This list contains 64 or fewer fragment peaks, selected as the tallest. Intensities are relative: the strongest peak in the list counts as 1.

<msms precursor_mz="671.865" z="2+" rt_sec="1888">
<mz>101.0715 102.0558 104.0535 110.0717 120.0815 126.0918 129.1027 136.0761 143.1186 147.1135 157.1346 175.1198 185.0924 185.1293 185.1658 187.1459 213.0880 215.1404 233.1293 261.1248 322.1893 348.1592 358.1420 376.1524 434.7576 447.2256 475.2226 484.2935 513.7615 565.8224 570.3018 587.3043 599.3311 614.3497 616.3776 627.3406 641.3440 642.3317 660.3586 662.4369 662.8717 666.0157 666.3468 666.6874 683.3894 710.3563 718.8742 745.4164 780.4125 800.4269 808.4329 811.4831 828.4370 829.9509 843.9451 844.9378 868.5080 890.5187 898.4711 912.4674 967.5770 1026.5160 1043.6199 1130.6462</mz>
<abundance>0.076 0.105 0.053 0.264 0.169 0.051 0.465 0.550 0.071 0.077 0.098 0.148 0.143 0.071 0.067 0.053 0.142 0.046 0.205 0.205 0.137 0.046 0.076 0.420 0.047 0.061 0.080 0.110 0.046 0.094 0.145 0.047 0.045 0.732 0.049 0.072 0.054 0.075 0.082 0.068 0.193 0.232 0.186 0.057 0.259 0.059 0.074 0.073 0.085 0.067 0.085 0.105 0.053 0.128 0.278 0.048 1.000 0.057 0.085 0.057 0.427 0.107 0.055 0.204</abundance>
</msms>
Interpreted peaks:
175.1198,y1
322.1893,y2
570.3018,y4
683.3894,y5
811.4831,y6
868.5080,y7
434.7576,y7^2
967.5770,y8
484.2935,y8^2
1130.6462,y9
565.8224,y9^2
614.3497,y10^2
213.0880,b2
376.1524,b3
475.2226,b4
358.1420,b3-H2O
642.3317,b6-H2O
185.0924,a2
348.1592,a3
447.2256,a4
187.1459,int. LT-CO
215.1404,int. LT
233.1293,int. PY-CO
261.1248,int. PY
120.0815,imm F
136.0761,imm Y
Interpretation: DPYVGKLTFFR [confident]
Mods: none | Calculated mass: 1341.7081 Da | Order not shown by the fragments: T8-F9

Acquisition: Derived from Desulfofundulus sp. TPOSR. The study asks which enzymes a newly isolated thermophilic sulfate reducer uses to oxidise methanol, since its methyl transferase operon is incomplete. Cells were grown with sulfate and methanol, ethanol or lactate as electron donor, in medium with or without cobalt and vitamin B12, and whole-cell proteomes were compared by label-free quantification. Recorded for this sample: strain: TPOSR (DSM 110707); genome: GCF_011393055.1; material: cells; treatment: lactate (20 mM) as electron donor; time: mid-exponential phase. Peptides were produced with trypsin as the protease. Mass spectrometer Orbitrap Exploris 480, fragmentation HCD.